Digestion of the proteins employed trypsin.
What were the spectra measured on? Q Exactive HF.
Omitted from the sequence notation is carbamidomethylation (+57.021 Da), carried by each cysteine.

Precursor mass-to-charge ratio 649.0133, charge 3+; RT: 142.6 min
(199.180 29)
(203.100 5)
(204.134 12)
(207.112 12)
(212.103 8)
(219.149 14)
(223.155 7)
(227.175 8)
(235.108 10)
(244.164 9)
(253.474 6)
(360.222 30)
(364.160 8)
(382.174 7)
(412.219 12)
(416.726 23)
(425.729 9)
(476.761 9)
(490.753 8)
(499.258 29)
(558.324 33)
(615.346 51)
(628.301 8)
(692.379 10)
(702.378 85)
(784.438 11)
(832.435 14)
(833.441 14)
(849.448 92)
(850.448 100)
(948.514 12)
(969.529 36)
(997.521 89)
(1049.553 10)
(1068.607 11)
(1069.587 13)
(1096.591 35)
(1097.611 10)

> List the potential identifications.
1) NPNRPIASFVFSGPTGVGK (confident)

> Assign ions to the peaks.
204.134: y2+ | 207.112: int(SF-CO) | 212.103: b2+ | 235.108: int(SF) | 360.222: y4+ | 412.219: int(PTGVG) | 416.726: b8-H2O++ | 425.729: b8++ | 490.753: b9-NH3++ | 558.324: y6+ | 615.346: y7+ | 692.379: b6+ | 702.378: y8+ | 832.435: b8-H2O+ | 833.441: b8-H2O+ isotope | 849.448: y9+ | 850.448: b8+ | 948.514: y10+ | 969.529: a9+ | 997.521: b9+ | 1096.591: b10+

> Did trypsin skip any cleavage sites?
No.

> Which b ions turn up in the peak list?
b2, b6, b8, b9 and b10.